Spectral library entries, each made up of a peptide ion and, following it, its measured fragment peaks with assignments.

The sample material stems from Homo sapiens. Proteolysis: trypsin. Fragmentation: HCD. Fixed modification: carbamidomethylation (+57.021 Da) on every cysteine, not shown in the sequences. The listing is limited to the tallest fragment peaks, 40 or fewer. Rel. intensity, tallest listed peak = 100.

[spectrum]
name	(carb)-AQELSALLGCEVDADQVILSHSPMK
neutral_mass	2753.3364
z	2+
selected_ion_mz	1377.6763
peak,Ion m/z,Rel. Int.,assignment
1,200.103,8,
2,243.108,31,b2
3,258.108,13,internal QE
4,315.069,5,
5,329.145,16,
6,355.125,11,b3-NH3
7,372.151,100,b3
8,375.206,20,y3
9,462.237,8,y4
10,468.209,9,b4-NH3
11,485.235,62,b4
12,511.250,8,
13,529.260,9,
14,537.230,8,
15,554.256,38,b5-H2O
16,572.268,18,b5
17,599.297,16,y5
18,608.270,9,
19,625.293,54,b6-H2O
20,643.305,9,b6
21,686.331,27,y6
22,756.390,12,b7
23,799.413,18,y7
24,912.497,15,y8
25,1139.625,11,y10
26,1249.643,6,
27,1266.373,5,
28,1325.693,11,y12
29,1440.721,16,y13
30,1539.797,11,y14
31,1540.507,7,
32,1651.840,8,
33,1668.823,7,y15
34,1669.827,8,y15 13C
35,1772.403,7,
36,1829.870,8,
37,1885.878,26,y17
38,1886.878,36,y17 13C
39,1998.976,11,y18
40,1999.952,24,
Reliability: 0.99

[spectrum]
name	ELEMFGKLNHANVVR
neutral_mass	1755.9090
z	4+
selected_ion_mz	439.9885
peak,Ion m/z,Rel. Int.,assignment
1,110.073,48,imm. H
2,120.083,98,imm. F
3,129.104,81,
4,130.089,14,
5,136.078,71,
6,143.120,15,
7,147.115,33,
8,167.084,19,
9,171.115,15,
10,173.131,14,
11,175.122,56,y1
12,186.126,26,
13,197.132,93,
14,199.184,100,
15,211.147,17,
16,215.143,23,a2
17,225.126,17,b2-H2O
18,227.179,33,
19,233.098,14,
20,244.169,40,
21,251.125,16,
22,312.182,17,
23,315.207,16,
24,368.236,18,
25,396.229,15,
26,414.241,14,
27,428.291,16,
28,430.248,15,
29,475.249,36,
30,487.305,41,y4
31,554.331,19,y10(2+)
32,558.345,43,y5
33,588.332,24,
34,627.865,16,y11(2+)
35,628.370,16,y11(2+) 13C
36,689.380,15,
37,695.406,16,y6
38,746.406,89,
39,809.449,23,y7
40,922.537,14,y8
Reliability: 0.99

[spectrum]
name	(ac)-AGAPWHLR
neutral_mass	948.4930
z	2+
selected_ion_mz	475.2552
peak,Ion m/z,Rel. Int.,assignment
1,110.072,2,imm. H
2,114.056,12,b1
3,120.081,2,
4,129.103,3,
5,136.076,5,
6,143.082,3,a2
7,171.077,71,b2
8,175.120,10,y1
9,187.145,3,
10,214.120,20,a3
11,242.114,22,b3
12,256.145,6,internal PW-CO
13,265.120,1,
14,284.141,7,internal PW
15,288.204,9,y2
16,354.703,9,y5(2+)
17,421.198,2,internal PWH
18,425.264,19,y3
19,500.292,1,
20,611.344,13,y4
21,662.301,1,b6
22,691.374,2,y5-NH3
23,708.397,100,y5
24,736.429,2,
25,836.450,6,y7
Reliability: 0.99

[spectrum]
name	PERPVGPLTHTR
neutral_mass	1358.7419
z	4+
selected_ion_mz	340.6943
peak,Ion m/z,Rel. Int.,assignment
1,110.072,89,imm. H
2,112.088,6,imm. R-NH3
3,115.087,6,
4,127.087,10,internal GP-CO
5,155.082,9,internal GP
6,169.135,29,internal PV-CO
7,175.120,52,y1
8,183.150,13,
9,195.088,7,
10,197.130,10,internal PV
11,199.109,8,a2
12,213.994,6,
13,227.104,9,b2
14,232.143,10,
15,239.115,24,internal TH
16,258.157,7,y2-H2O
17,269.126,9,
18,276.168,68,y2
19,284.011,10,
20,286.153,13,internal ER
21,309.184,8,
22,318.679,7,b6(2+)
23,334.161,9,
24,336.064,6,
25,395.218,10,y3-H2O
26,410.251,9,internal RPVG
27,413.228,61,y3
28,464.266,7,
29,470.251,9,
30,496.267,13,y4-H2O
31,514.276,52,y4
32,539.298,100,
33,609.353,13,y5-H2O
34,627.358,21,y5
35,636.348,42,b6
36,749.438,7,
37,761.181,7,
38,782.781,10,
39,808.610,8,
40,1004.495,9,
Reliability: 0.99